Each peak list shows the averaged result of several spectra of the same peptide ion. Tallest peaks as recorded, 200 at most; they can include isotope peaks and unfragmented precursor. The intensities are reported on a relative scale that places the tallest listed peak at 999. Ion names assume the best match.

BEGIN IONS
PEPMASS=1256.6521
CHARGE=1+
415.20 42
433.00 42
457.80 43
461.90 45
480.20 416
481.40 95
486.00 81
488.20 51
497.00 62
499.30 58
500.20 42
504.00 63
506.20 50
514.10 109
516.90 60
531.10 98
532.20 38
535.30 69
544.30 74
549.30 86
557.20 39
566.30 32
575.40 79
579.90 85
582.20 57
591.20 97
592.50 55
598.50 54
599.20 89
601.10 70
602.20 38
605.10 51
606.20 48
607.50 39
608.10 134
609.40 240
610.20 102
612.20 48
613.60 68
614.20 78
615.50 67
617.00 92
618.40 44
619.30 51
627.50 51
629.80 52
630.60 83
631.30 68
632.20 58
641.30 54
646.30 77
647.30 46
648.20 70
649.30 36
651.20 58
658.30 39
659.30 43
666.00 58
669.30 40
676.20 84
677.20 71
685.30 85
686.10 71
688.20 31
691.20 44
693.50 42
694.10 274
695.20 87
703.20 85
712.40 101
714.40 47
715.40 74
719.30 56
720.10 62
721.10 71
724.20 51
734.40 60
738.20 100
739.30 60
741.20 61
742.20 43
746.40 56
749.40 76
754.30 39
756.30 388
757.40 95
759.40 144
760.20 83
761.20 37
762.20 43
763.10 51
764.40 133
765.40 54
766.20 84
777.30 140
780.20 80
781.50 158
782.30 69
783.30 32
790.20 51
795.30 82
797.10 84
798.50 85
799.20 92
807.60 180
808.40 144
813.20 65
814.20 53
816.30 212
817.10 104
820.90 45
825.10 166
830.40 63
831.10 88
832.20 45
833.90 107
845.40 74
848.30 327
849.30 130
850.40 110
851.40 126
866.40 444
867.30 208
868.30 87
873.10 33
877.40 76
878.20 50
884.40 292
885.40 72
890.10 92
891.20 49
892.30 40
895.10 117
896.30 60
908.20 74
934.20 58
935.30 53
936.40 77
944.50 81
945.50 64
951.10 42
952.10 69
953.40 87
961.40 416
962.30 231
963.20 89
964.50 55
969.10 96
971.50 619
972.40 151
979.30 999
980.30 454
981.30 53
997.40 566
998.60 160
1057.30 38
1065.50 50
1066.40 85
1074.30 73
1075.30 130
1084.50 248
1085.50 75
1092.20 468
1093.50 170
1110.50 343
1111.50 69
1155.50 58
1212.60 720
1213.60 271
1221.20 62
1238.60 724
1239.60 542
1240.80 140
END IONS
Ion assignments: 480.20 [y4], 756.30 [y6], 884.40 [y7], 971.50 [y8], 1084.50 [y9], 777.30 [b7], 997.40 [b9], 1110.50 [b10], 866.40 [y7-H2O], 953.40 [y8-H2O], 759.40 [b7-H2O], 816.30 [b8-H2O], 979.30 [b9-H2O], 1238.60 [p-H2O], 481.40 [y4 M+1], 757.40 [y6 M+1], 867.30 [y7-H2O M+1], 885.40 [y7 M+1], 972.40 [y8 M+1], 980.30 [b9-H2O M+1], 998.60 [b9 M+1], 1085.50 [y9 M+1], 1111.50 [b10 M+1]
Suggested sequence: TAISQFEGYIK (confidence 0.99)
Modifications: none
Formula: C58H89N13O18
Calculated monoisotopic mass: 1255.6449 Da
Explained intensity: 34%
Bond coverage: 7 of 10
From protein: Lon protease (lon, P0A9M0)
Residues: 133-143
Order not fixed by the main ion series: T1-A2, F6-E7, G8-Y9

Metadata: Sample origin: Escherichia coli. The peptide ions were fragmented by CID. MS2 resolution: low (0.5 m/z tolerance).